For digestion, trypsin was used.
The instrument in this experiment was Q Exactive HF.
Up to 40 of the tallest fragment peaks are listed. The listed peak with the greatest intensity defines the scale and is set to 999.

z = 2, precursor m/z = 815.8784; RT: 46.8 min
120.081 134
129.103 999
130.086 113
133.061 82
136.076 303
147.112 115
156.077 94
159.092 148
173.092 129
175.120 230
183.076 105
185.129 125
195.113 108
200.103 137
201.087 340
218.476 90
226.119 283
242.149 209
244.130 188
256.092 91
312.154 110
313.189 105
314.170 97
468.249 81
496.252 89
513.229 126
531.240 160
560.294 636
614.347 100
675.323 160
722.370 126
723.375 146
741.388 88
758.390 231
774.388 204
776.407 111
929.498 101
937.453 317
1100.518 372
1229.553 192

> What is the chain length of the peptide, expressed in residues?
The peptide has 13 residues.

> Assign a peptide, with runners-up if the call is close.
ASDKEYYVDWAQR
Assignment confidence: 0.99
Close rivals: none

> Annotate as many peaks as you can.
| m/z | ion |
|---|---|
| 136.076 | immonium Y |
| 159.092 | immonium W |
| 175.120 | y1 |
| 256.092 | b3-H2O |
| 513.229 | b5-H2O |
| 531.240 | b5 |
| 560.294 | y4 |
| 675.323 | y5 |
| 774.388 | y6 |
| 937.453 | y7 |
| 1100.518 | y8 |
| 1229.553 | y9 |

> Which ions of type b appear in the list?
b5.